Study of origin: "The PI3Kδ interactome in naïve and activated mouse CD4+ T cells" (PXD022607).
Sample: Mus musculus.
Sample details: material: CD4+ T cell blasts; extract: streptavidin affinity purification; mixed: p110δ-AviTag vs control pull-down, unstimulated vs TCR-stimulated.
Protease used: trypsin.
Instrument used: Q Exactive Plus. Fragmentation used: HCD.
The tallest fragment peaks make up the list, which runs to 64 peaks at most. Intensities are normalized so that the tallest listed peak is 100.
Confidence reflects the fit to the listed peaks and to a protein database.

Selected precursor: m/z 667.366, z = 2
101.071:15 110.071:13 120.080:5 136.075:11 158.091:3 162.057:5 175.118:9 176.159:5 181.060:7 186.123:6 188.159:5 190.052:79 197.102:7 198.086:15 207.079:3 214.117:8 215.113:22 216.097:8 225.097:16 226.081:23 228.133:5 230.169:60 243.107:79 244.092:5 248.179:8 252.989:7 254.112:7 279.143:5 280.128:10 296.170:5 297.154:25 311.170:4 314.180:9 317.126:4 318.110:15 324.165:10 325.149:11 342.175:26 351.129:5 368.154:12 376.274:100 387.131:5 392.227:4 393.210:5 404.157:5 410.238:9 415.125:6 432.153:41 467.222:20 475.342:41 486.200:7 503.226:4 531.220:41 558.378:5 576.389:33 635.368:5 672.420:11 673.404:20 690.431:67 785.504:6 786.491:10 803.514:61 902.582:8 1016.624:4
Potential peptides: {"[Acetyl]-M[Oxidation]QNVINTVK[TMT6plex]": "very high"}
Modifications: acetylation on the N-terminus, oxidation on M1 and a TMT 6/10/11-plex tag on K9
Molecular formula: C54[13C]4H101N14[15N]O18S
Calculated monoisotopic mass: 1332.7274 Da
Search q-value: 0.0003
From protein: Ubiquitin-like-conjugating enzyme ATG3 (Atg3, Q9CPX6)
Neutral mass: 1332.717 Da
Stretches of unproven order: none
Peak assignments:
376.274  y1
475.342  y2
576.389  y3
690.431  y4
803.514  y5
902.582  y6
1016.624  y7
190.052  b1
318.110  b2
432.153  b3
531.220  b4
558.378  y3-H2O
672.420  y4-H2O
673.404  y4-NH3
785.504  y5-H2O
786.491  y5-NH3
254.112  b2-CH4SO
368.154  b3-CH4SO
415.125  b3-NH3
467.222  b4-CH4SO
162.057  a1
404.157  a3
503.226  a4
635.368  precursor-CH4SO 2+
186.123  internal NV-CO
198.086  internal NT-H2O
214.117  internal NV
215.113  internal QN-CO
216.097  internal NT
228.133  internal IN
243.107  internal QN
342.175  internal QNV
101.071  immonium Q
230.169  tag ion